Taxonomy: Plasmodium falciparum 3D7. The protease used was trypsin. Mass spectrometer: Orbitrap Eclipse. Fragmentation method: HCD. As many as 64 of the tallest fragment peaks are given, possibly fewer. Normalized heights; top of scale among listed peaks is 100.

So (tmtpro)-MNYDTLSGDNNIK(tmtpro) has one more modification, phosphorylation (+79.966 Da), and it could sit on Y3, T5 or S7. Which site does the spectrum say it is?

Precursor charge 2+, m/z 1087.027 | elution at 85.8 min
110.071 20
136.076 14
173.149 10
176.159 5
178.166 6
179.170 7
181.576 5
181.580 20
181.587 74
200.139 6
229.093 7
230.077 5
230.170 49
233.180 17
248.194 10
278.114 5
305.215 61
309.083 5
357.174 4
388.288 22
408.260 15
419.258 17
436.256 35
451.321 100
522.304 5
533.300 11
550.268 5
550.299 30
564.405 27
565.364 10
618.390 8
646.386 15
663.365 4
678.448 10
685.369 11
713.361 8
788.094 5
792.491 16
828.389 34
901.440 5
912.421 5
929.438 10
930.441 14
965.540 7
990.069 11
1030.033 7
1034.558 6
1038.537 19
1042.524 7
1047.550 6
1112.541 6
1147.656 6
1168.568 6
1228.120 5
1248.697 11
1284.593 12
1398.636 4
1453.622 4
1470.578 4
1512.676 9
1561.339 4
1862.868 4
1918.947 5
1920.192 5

The site that agrees with b5 at 929.438 and b6 at 1042.524 is S7 and not T5. When tested against b3 at 713.361, b4 at 828.389 and b5 at 929.438, the placement at S7 holds and the placement at Y3 does not. The modification resides on S7; written in full, (tmtpro)-MNYDTLS(ph)GDNNIK(tmtpro).

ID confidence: confident
Marked peaks: immonium Y 136.076 | tag ion 305.215 | a1 408.260 | b1 436.256 | y1 451.321 | a2 522.304 | b2 550.299 | y2 564.405 | y3 678.448 | a3 685.369 | b3 713.361 | y4 792.491 | b4 828.389 | a5 901.440 | b5 929.438 | b6 1042.524 | b8-H3PO4 1168.568